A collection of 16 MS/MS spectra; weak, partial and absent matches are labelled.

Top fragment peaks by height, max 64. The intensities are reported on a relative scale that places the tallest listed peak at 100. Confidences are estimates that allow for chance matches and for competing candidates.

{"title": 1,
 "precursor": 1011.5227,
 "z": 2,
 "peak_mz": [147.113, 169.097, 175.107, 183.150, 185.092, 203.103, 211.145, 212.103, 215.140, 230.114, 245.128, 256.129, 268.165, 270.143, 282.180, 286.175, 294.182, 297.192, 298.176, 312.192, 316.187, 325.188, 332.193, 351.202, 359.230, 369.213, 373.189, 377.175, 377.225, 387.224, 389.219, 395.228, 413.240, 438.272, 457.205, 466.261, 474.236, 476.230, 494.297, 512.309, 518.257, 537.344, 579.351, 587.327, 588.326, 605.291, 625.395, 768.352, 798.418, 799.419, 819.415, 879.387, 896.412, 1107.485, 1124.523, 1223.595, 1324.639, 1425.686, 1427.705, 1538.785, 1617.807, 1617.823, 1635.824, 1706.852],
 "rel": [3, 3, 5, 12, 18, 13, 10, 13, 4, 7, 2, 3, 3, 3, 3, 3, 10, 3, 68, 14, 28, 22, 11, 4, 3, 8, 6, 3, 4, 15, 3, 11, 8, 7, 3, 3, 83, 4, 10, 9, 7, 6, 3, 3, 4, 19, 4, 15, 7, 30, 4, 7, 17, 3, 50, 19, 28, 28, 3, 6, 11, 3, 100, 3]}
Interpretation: TTLAPLTTVIDQYSE(+57.02)GQK
Conf.: fair
Close rivals: none close
Peak identities:
147.113,y1
332.193,y3
518.257,y4
605.291,y5
768.352,y6
896.412,y7
1124.523,y9
1223.595,y10
1324.639,y11
1425.686,y12
1538.785,y13
1635.824,y14
1706.852,y15
203.103,b2
316.187,b3
387.224,b4
879.387,y7-17
1617.807,y14-18
185.092,b2-18
298.176,b3-18
369.213,b4-18
579.351,b6-18
175.107,a2
359.230,a4
169.097,internal AP
183.150,internal PL-28
211.145,internal PL
215.140,internal TL
268.165,internal TLA-18
282.180,internal LAP
286.175,internal TLA
294.182,internal PLT-18
312.192,internal PLT
413.240,internal PLTT
512.309,internal PLTTV
625.395,internal PLTTVI

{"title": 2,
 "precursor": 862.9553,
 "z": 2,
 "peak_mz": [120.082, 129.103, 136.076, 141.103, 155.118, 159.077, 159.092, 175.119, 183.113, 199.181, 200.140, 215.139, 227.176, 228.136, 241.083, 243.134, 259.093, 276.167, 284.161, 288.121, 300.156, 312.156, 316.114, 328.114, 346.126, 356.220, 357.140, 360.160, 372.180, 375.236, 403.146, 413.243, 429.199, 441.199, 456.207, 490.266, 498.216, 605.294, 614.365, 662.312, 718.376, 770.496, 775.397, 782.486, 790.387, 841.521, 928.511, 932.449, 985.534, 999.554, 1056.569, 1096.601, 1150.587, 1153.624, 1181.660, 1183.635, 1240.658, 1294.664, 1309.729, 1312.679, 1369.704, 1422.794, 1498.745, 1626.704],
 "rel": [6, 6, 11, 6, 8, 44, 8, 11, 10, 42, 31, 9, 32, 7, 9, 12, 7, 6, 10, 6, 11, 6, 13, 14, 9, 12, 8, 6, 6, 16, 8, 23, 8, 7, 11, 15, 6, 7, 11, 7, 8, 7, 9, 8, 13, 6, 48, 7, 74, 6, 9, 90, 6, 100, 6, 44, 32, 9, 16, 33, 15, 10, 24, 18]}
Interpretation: ILE(+57.02)ESPAPLLDDVTR
Conf.: fair
Close rivals: none close
Peak identities:
175.119,y1
276.167,y2
375.236,y3
490.266,y4
605.294,y5
718.376,y6
928.511,y8
999.554,y9
1096.601,y10
1183.635,y11
1312.679,y12
1498.745,y13
227.176,b2
413.243,b3
1294.664,y12-18
199.181,a2
403.146,internal E(+57.02)ES
429.199,internal LE(+57.02)E

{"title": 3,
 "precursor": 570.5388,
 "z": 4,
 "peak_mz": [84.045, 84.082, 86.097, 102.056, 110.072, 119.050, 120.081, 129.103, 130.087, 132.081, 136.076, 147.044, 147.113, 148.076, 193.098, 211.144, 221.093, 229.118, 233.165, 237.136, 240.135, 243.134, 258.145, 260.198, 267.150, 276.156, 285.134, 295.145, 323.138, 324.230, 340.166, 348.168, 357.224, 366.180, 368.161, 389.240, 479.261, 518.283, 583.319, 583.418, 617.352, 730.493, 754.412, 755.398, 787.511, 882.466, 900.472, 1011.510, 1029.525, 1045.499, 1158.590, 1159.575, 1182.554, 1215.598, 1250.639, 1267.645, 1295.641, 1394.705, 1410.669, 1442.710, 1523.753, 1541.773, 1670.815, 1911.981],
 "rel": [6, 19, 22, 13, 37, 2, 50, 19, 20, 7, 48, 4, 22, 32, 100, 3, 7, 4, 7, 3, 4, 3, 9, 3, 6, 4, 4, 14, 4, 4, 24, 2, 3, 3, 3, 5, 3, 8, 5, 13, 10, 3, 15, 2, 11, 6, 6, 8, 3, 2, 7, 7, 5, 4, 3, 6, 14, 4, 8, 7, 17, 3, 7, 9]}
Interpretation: (+57.02)-YFLSRPEIGEEFHVELEK
Conf.: good
Close rivals: none close
Explained intensity: 68%
Peak identities:
147.113,y1
276.156,y2
389.240,y3
518.283,y4
617.352,y5
754.412,y6
1159.575,y9
1911.981,y16
221.093,b1
368.161,b2
129.103,y1-18
130.087,y1-17
258.145,y2-18
193.098,a1
340.166,a2
229.118,internal VE
237.136,internal HV
243.134,internal EI
285.134,internal FH
348.168,internal HVE-18
357.224,internal LSR
366.180,internal HVE
479.261,internal HVEL
84.045,E-18 immonium
84.082,K-17 immonium
86.097,L/I immonium
102.056,E immonium
110.072,H immonium
120.081,F immonium
136.076,Y immonium

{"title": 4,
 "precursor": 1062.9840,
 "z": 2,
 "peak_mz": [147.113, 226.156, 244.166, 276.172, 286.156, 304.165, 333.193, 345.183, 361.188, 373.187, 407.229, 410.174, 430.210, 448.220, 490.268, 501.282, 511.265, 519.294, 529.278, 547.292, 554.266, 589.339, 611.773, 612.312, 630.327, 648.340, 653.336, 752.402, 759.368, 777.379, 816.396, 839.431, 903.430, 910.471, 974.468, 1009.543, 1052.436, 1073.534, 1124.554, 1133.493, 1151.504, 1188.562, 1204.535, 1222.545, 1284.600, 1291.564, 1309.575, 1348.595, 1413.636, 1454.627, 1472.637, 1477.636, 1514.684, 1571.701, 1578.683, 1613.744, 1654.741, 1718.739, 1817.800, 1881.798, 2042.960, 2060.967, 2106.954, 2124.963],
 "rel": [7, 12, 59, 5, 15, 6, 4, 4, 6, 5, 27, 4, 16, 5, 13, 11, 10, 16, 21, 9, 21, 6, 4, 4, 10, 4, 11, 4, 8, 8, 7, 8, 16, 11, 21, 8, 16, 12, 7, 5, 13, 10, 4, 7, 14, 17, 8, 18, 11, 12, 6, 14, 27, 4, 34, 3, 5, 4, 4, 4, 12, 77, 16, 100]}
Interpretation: (+27.99)-KFGSVTEC(+57.02)DVASYVM(+15.99)YPK
Conf.: fair
Close rivals: KFGS(+27.99)VTEC(+57.02)DVASYVM(+15.99)YPK [speculative]
Localization is not certain.
Peak identities (first sequence):
147.113,y1
244.166,y2
407.229,y3
554.266,y4
653.336,y5
816.396,y6
903.430,y7
974.468,y8
1073.534,y9
1188.562,y10
1348.595,y11
1477.636,y12
1578.683,y13
304.165,b2
361.188,b3
448.220,b4
547.292,b5
648.340,b6
777.379,b7
1052.436,b9
1151.504,b10
1222.545,b11
611.773,b11^2
1309.575,b12
1472.637,b13
1571.701,b14
1718.739,b15
1881.798,b16
226.156,y2-18
490.268,y4-64
589.339,y5-64
752.402,y6-64
839.431,y7-64
910.471,y8-64
1009.543,y9-64
1284.600,y11-64
1413.636,y12-64
1514.684,y13-64
1613.744,y14-64
286.156,b2-18
430.210,b4-18
529.278,b5-18
630.327,b6-18
759.368,b7-18
1133.493,b10-18
1204.535,b11-18
1291.564,b12-18
1454.627,b13-18
1654.741,b15-64
1817.800,b16-64
276.172,a2
333.193,a3
519.294,a5
2124.963,prec
410.174,internal YVM(+15.99)

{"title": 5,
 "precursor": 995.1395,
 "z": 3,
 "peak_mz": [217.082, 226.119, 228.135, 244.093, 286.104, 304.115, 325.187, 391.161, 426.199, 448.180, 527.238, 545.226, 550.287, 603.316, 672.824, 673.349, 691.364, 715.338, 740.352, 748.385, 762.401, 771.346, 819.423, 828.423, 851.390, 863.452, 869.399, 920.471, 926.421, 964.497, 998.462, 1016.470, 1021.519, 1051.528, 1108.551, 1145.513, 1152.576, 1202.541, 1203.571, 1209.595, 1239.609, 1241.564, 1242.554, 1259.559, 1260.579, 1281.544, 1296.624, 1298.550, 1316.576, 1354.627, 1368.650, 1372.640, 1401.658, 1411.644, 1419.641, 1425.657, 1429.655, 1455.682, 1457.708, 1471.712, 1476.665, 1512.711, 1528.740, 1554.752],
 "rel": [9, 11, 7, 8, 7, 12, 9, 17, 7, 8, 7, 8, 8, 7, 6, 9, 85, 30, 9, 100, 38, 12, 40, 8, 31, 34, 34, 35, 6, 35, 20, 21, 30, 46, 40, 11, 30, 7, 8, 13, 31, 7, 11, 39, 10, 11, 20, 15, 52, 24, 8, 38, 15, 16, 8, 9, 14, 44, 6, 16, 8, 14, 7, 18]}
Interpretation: EGDDKPQVFE(+57.02)NIVSESTSTTAPTSSATK
Conf.: fair
Close rivals: none close
Peak identities:
691.364,y7
762.401,y8
863.452,y9
964.497,y10
1051.528,y11
1152.576,y12
1239.609,y13
1368.650,y14
1455.682,y15
1554.752,y16
545.226,b5
869.399,b8
1016.470,b9
1202.541,b10
1316.576,b11
1429.655,b12
715.338,b12^2
1528.740,b13
673.349,y7-18
851.390,b8-18
426.199,b8-18^2
998.462,b9-18
1411.644,b12-18
1401.658,a12
217.082,internal SE
226.119,internal PQ
228.135,internal QV
286.104,internal SES-18
304.115,internal SES
325.187,internal PQV

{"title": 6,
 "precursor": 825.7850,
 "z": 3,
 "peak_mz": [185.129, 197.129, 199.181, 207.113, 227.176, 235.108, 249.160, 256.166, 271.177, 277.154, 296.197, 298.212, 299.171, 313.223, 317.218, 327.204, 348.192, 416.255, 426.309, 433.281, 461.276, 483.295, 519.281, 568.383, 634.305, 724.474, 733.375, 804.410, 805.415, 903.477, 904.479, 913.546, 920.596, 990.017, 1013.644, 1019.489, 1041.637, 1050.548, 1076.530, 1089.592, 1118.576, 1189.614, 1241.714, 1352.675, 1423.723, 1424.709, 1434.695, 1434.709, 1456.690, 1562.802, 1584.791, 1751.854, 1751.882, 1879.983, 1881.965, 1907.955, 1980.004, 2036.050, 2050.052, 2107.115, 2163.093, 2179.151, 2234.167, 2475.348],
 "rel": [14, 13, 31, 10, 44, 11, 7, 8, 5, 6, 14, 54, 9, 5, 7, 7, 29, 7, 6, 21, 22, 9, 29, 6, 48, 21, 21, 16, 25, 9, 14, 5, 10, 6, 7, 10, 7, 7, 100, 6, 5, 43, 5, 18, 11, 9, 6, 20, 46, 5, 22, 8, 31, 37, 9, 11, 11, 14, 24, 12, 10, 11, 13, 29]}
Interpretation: KLAIAAGVPVVPGTEGAVETFEAVK, carrying a sodium ion in place of a proton (+21.982 Da) at an undetermined site
Conf.: tentative
Close rivals: none close
Peak identities:
317.218,y3
1050.548,y10
1456.690,y14
1751.882,y17
1907.955,y19
990.017,y20^2
2050.052,y21
2234.167,y23
313.223,b3
426.309,b4
568.383,b6
724.474,b8
920.596,b10
805.415,y7-18
904.479,y8-18
296.197,b3-17
2475.348,prec
256.166,internal AIA
298.212,internal LAI
299.171,internal AAGV
327.204,internal AIAA

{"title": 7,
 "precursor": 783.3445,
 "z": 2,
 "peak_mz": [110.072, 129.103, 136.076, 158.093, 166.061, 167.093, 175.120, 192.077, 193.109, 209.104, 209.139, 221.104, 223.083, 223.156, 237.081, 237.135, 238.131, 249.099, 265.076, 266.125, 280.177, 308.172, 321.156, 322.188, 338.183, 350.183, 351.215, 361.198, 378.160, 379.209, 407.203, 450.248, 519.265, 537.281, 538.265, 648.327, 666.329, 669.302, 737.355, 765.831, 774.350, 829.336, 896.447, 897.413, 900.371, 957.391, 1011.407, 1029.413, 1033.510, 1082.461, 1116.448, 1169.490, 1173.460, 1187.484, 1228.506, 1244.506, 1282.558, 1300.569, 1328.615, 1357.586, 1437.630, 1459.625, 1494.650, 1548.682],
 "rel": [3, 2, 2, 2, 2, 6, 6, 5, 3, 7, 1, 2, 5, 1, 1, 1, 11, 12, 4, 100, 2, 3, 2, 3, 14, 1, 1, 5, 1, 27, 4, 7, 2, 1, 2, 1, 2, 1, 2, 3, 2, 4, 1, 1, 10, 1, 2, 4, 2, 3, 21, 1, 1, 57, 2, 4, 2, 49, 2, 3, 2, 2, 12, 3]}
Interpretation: AH(+57.02)IASEAC(+57.02)MAEYR
Conf.: fair
Close rivals: none close
Peak identities:
175.120,y1
338.183,y2
538.265,y4
669.302,y5
829.336,y6
900.371,y7
1029.413,y8
1116.448,y9
1187.484,y10
1300.569,y11
1494.650,y12
266.125,b2
379.209,b3
450.248,b4
537.281,b5
666.329,b6
737.355,b7
1228.506,b11
158.093,y1-17
321.156,y2-17
1011.407,y8-18
1282.558,y11-18
361.198,b3-18
519.265,b5-18
238.131,a2
351.215,a3
280.177,internal H(+57.02)I-28
308.172,internal H(+57.02)I
110.072,H immonium
136.076,Y immonium

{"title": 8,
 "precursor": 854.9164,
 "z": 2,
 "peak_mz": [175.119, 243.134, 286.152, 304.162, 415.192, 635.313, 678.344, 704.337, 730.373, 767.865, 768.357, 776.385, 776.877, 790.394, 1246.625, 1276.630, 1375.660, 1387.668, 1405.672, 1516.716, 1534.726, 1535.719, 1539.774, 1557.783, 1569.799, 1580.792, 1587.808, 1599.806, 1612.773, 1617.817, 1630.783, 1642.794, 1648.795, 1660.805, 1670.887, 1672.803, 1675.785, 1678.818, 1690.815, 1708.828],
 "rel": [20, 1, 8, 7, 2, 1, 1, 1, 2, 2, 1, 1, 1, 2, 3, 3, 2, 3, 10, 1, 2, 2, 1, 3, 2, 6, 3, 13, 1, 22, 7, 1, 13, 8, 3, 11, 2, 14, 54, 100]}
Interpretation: none found

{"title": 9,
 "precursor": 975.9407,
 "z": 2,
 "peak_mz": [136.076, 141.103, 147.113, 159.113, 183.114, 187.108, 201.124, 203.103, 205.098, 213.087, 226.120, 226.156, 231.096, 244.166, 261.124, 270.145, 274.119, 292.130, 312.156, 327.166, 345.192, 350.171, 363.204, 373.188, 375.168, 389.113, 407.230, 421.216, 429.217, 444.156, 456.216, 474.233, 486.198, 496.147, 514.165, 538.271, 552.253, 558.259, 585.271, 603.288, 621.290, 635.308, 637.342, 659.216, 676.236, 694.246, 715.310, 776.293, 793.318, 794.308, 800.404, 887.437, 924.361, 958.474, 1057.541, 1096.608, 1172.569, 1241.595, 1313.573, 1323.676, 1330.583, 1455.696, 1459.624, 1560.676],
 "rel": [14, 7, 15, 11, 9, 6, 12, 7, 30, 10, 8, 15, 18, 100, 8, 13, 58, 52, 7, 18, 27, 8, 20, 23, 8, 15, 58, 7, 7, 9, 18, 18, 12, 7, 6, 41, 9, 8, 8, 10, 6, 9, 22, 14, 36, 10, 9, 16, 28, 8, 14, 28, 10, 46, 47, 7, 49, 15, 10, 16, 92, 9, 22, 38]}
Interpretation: FGSVTEC(+57.02)D(-18.01)VASYVM(+15.99)YPK
Conf.: fair
Close rivals: FGSVTEC(+57.02)DVAS(-18.01)YVM(+15.99)YPK [speculative]
Localization is not certain.
Peak identities (first sequence):
147.113,y1
244.166,y2
407.230,y3
1330.583,y11
1459.624,y12
1560.676,y13
205.098,b2
292.130,b3
621.290,b6
226.156,y2-18
274.119,b3-18
373.188,b4-18
474.233,b5-18
159.113,internal SV-28
183.114,internal VT-18
187.108,internal SV
201.124,internal VT
203.103,internal TE-28
213.087,internal TE-18
231.096,internal TE
261.124,internal YP
350.171,internal SYV
136.076,Y immonium

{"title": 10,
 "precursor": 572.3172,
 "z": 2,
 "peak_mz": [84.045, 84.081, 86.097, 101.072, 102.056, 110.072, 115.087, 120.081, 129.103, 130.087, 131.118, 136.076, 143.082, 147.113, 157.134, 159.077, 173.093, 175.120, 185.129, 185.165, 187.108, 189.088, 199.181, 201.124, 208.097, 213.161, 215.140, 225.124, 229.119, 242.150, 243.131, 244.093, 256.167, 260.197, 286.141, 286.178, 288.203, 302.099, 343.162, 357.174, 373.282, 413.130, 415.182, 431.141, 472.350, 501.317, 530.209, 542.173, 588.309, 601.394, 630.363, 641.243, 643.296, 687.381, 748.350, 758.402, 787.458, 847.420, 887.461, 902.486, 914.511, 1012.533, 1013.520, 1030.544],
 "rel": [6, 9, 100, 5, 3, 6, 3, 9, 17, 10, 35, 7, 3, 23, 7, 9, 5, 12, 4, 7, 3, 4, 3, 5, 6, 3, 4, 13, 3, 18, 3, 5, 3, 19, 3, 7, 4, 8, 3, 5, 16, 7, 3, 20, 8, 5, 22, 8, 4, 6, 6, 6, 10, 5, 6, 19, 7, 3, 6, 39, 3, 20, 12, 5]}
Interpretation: LQDE(+57.02)EVILK
Conf.: fair
Close rivals: none close
Peak identities:
147.113,y1
260.197,y2
373.282,y3
472.350,y4
601.394,y5
787.458,y6
902.486,y7
1030.544,y8
242.150,b2
357.174,b3
129.103,y1-18
130.087,y1-17
1012.533,y8-18
1013.520,y8-17
225.124,b2-17
185.165,internal VI-28
201.124,internal EV-28
213.161,internal VI
229.119,internal EV
244.093,internal QD
302.099,internal DE(+57.02)
413.130,internal DE(+57.02)E-18
415.182,internal E(+57.02)EV
431.141,internal DE(+57.02)E
530.209,internal DE(+57.02)EV
84.045,E-18 immonium
84.081,K-17 immonium
86.097,L/I immonium
101.072,Q immonium
102.056,E immonium

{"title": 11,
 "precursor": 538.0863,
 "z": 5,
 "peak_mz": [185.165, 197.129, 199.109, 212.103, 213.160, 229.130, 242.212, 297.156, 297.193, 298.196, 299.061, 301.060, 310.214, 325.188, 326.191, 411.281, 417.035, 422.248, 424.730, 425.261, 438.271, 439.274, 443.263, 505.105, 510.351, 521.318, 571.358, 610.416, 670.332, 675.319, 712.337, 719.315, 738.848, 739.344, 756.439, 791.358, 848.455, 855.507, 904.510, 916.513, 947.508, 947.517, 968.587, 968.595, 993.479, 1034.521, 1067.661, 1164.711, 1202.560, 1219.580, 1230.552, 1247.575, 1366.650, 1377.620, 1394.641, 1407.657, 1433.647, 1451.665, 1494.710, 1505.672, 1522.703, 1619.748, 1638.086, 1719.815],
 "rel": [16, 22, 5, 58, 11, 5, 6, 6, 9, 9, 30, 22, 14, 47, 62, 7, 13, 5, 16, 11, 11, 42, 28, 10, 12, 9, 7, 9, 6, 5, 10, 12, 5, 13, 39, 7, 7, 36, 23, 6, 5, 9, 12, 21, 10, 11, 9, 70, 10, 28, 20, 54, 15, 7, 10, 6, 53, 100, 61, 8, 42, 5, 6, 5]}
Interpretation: QAQPFLGQLPEFGAPVIVGQKPAQK + a calcium ion in place of two protons (+37.947 Da) (site open)
Conf.: tentative
Close rivals: none close
Peak identities:
443.263,y4
571.358,y5
756.439,y7
855.507,y8
968.587,y9
1067.661,y10
1164.711,y11
1247.575,b11
1394.641,b12
1451.665,b13
1522.703,b14
1619.748,b15
1230.552,b11-17
1377.620,b12-17
1433.647,b13-18
1505.672,b14-17
1219.580,a11
1366.650,a12
1494.710,a14
185.165,internal VI-28
197.129,internal PV
213.160,internal VI
297.156,internal AQP
297.193,internal KPA
310.214,internal PVI
325.188,internal GAPV

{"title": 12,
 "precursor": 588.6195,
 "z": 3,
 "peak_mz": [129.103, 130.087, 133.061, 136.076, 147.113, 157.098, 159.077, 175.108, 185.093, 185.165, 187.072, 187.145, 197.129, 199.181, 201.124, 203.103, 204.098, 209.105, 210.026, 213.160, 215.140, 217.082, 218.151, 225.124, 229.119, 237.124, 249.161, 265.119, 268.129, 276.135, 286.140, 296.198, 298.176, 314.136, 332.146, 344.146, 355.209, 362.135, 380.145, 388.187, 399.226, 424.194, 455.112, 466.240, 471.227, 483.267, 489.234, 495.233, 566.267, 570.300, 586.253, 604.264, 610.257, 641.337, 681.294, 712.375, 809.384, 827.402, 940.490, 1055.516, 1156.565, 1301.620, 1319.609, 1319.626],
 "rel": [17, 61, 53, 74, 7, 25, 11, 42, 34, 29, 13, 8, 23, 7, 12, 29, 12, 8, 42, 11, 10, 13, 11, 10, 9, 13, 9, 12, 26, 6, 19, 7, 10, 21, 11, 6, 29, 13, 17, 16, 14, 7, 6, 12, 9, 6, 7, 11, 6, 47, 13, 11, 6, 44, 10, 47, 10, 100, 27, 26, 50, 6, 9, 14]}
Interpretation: TTT(+27.99)LYTDIDAASQHAK
Conf.: good
Close rivals: none close
Explained intensity: 67%
Peak identities:
147.113,y1
218.151,y2
355.209,y3
483.267,y4
570.300,y5
641.337,y6
712.375,y7
827.402,y8
940.490,y9
1055.516,y10
1156.565,y11
1319.626,y12
203.103,b2
332.146,b3
809.384,b15^2
129.103,y1-18
130.087,y1-17
201.124,y2-17
466.240,y4-17
1301.620,y12-18
185.093,b2-18
314.136,b3-18
175.108,a2
159.077,internal AS
187.072,internal DA
209.105,internal HA
217.082,internal TD
229.119,internal DI
237.124,internal YT-28
265.119,internal YT
344.146,internal DID
362.135,internal YTD-18
380.145,internal YTD
424.194,internal ASQH
136.076,Y immonium

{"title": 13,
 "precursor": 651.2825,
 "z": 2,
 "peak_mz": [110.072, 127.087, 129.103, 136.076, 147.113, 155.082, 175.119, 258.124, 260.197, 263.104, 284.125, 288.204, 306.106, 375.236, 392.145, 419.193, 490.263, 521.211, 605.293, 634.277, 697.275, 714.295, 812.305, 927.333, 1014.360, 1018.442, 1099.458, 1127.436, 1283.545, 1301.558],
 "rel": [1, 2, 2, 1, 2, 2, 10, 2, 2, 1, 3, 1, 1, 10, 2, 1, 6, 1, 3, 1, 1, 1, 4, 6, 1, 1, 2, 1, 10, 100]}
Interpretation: GPEYVEDDSIR with a sodium ion in place of a proton (+21.982 Da); the site is not settled
Conf.: good
Close rivals: none close
Peak identities:
175.119,y1
288.204,y2
375.236,y3
490.263,y4
605.293,y5
1018.442,y8
155.082,b2
284.125,b3
697.275,b6
812.305,b7
927.333,b8
1014.360,b9
1127.436,b10
419.193,y7-18^2
127.087,a2
1099.458,a10
1301.558,prec
136.076,Y immonium

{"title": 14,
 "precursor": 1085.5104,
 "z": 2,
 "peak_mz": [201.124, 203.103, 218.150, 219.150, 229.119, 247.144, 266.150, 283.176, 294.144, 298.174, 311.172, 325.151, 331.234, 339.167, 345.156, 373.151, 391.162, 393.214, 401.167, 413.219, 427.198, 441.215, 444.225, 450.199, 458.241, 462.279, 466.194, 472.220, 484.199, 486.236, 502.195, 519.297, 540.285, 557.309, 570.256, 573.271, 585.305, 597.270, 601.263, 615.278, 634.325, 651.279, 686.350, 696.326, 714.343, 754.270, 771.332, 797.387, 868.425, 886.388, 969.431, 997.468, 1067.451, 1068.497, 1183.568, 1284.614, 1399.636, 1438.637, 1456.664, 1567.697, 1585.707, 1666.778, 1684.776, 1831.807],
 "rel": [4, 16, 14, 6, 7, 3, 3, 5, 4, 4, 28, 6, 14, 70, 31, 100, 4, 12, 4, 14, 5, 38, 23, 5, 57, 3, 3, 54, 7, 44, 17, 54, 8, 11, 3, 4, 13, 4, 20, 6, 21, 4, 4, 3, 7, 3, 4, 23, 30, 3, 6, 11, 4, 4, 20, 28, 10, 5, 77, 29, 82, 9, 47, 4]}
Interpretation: ID(-18.01)AGFVEGDTVSEAYDGMIAK
Conf.: tentative
Close rivals: none close
Peak identities:
218.150,y2
331.234,y3
462.279,y4
519.297,y5
634.325,y6
797.387,y7
868.425,y8
997.468,y9
1183.568,y11
1284.614,y12
1399.636,y13
1456.664,y14
1585.707,y15
1684.776,y16
339.167,b4
486.236,b5
585.305,b6
714.343,b7
886.388,b9
201.124,y2-17
1567.697,y15-18
1666.778,y16-18
969.431,b10-18
1068.497,b11-18
311.172,a4
458.241,a5
557.309,a6
686.350,a7
219.150,internal FV-28
229.119,internal VE
247.144,internal FV
373.151,internal D(-18.01)AGF
401.167,internal VEGD

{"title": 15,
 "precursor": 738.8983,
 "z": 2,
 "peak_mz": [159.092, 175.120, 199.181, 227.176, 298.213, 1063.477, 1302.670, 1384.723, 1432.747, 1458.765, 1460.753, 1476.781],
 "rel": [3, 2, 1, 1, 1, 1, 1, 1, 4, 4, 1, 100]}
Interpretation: LLAVGPLSENTGQR and a sodium ion in place of a proton (+21.982 Da), position not fixed by the fragments
Conf.: tentative
Close rivals: none close
Peak identities:
175.120,y1
227.176,b2
298.213,b3
1302.670,b13
1063.477,y10-17
199.181,a2
1476.781,prec

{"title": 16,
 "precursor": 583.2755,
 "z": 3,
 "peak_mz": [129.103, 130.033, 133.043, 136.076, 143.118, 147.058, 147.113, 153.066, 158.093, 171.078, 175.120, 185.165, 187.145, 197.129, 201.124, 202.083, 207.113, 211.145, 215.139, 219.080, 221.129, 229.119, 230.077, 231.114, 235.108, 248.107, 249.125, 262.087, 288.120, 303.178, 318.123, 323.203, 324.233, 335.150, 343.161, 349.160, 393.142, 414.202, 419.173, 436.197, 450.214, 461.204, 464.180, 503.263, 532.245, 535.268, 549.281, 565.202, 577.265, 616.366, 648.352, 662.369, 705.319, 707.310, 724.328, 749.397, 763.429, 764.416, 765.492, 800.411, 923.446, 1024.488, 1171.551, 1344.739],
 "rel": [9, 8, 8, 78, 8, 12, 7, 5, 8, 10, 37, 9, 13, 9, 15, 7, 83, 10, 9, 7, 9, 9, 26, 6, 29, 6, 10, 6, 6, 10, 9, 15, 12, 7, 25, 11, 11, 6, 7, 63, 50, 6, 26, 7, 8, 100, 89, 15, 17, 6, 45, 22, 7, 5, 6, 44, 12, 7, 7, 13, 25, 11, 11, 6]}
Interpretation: AYNDIFTC(+71.04)TLVTC(+57.02)R
Conf.: good
Close rivals: none close
Explained intensity: 66%
Peak identities:
175.120,y1
335.150,y2
436.197,y3
535.268,y4
648.352,y5
749.397,y6
923.446,y7
1024.488,y8
1171.551,y9
235.108,b2
464.180,b4
577.265,b5
724.328,b6
158.093,y1-17
318.123,y2-17
419.173,y3-17
707.310,b6-17
207.113,a2
187.145,internal TL-28
197.129,internal TL-18
201.124,internal VT
202.083,internal ND-28
215.139,internal TL
221.129,internal FT-28
229.119,internal DI
230.077,internal ND
231.114,internal FT-18
249.125,internal FT
262.087,internal TC(+57.02)
343.161,internal NDI
393.142,internal YND
133.043,C(cam) immonium
136.076,Y immonium

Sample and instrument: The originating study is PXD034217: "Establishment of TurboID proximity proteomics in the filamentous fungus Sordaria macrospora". The analysed material came from Sordaria macrospora. The study establishes TurboID-based proximity labeling (BioID) in the filamentous fungus Sordaria macrospora, using the STRIPAK complex interactor SCI1 as bait. Four biological replicates of a deletion strain complemented with SCI1-TurboID and four of a control strain expressing free TurboID were biotin-boosted, and biotinylated proteins were affinity-enriched and quantified label-free. enzyme=trypsin. The mass spectrometer used for acquisition was Q Exactive HF. Multiply charged fragments may be listed at their singly charged m/z, since the data were charge-deconvoluted.